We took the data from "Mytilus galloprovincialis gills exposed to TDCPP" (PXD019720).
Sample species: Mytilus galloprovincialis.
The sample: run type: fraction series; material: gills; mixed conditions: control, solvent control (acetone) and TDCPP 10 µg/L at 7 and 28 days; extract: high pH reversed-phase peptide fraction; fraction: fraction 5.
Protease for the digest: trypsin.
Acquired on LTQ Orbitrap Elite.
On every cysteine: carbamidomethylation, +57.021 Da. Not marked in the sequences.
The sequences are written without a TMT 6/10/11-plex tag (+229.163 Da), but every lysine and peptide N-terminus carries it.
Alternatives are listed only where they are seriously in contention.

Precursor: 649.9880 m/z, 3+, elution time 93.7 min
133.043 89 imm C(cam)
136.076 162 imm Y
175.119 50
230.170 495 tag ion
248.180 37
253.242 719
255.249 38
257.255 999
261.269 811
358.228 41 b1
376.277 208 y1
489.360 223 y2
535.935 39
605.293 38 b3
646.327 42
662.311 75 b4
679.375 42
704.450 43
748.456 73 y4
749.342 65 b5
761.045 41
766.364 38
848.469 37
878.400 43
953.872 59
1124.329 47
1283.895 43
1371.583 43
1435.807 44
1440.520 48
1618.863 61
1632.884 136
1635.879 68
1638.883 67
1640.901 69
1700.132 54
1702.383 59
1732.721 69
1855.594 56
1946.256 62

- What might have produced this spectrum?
  QCSGSQCYCVLK (high)

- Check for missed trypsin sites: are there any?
  Count: 0.